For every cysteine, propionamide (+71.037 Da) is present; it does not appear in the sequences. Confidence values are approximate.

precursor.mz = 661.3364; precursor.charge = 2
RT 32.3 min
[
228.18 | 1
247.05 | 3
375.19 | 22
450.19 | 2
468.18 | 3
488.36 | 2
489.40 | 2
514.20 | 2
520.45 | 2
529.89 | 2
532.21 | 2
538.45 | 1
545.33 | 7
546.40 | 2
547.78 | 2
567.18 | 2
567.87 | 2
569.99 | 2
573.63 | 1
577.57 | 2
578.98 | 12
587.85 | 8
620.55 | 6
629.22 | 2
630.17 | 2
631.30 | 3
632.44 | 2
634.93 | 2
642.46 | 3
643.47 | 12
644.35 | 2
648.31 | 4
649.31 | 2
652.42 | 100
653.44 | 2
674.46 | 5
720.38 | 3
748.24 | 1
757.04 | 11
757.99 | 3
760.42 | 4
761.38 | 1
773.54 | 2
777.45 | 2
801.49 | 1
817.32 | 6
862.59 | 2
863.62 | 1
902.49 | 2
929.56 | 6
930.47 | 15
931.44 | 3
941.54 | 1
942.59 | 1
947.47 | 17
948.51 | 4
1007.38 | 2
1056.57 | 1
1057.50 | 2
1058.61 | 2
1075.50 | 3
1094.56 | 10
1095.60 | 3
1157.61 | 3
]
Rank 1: QVSSM[Oxidation]VEGIKVE
How sure: secure
PTMs: oxidation on M5; Theoretical neutral mass: 1320.6595 Da; Backbone bonds with an ion: 8 of 11; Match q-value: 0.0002; Observed mass: 1320.658 Da; Residues the ladder does not order: Q1-V2, S3-M5
Marked peaks: y2 at 247.05, y3 at 375.19, y4 at 488.36, b5-NH3 at 532.21, y5 at 545.33, y5 M+1 at 546.40, b11-H2O^2 at 578.98, b11^2 at 587.85, b6-NH3 at 631.30, b6-NH3 M+1 at 632.44, b6 at 648.31, parent-H2O^2 at 652.42, y6 at 674.46, b7-NH3 at 760.42, b7-NH3 M+1 at 761.38, y7 at 773.54, b8-NH3 at 817.32, b9-H2O at 929.56, b9-NH3 at 930.47, b9-NH3 M+1 at 931.44, b9 at 947.47, b9 M+1 at 948.51, b10-H2O at 1057.50, b10 at 1075.50, y10 at 1094.56, y10 M+1 at 1095.60, b11-NH3 at 1157.61

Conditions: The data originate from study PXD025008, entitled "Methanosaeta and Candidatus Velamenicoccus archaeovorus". Conditions of this sample: run type: fraction series; organism: Methanosaeta and Candidatus Velamenicoccus archaeovorus (enrichment culture); material: cells; medium: methanogenic medium with limonene as carbon source; extract: 10 000 S pellet (10kS cells); fraction: gel slice 04. Digestion of the proteins employed trypsin. Precursors were fragmented using CID; instrument: LTQ Orbitrap Velos. Fragment m/z values are accurate only to about 0.5.